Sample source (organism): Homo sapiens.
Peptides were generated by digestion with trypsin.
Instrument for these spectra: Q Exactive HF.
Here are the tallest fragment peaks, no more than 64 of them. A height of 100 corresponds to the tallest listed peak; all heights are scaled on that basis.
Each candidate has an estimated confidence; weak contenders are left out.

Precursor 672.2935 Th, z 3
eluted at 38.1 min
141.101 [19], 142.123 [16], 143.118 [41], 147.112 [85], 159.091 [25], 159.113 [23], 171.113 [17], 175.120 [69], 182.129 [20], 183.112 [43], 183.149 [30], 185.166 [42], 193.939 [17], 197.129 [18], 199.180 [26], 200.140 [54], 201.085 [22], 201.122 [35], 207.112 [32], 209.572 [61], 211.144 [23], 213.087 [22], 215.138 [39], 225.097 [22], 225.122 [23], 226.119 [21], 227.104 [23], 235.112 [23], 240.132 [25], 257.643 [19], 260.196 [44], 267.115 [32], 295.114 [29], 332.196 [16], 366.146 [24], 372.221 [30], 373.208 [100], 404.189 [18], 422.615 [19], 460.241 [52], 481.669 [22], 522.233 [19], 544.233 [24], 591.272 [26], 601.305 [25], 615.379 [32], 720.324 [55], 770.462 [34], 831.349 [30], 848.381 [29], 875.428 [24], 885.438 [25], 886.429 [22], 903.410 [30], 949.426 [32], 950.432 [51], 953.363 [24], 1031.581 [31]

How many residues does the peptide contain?
Peptide length = 17 residues.

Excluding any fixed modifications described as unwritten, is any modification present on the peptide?
Yes. Reportable: oxidation on M1.

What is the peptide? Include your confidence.
M(ox)FAEEEAELTQEMSPEK (confidence 99%)

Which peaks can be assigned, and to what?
{"y(1)": 147.112, "y(3)": 373.208, "y(4)": 460.241, "y(5)": 591.272, "y(6)": 720.324, "y(7)": 848.381, "y(8)": 949.426, "b(2)": 295.114, "b(3)": 366.146, "b(8)": 953.363, "y(7)-NH3": 831.349, "a(2)": 267.115}

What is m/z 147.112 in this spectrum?
m/z 147.112 represents y(1), namely the last residue (K), charge 1+.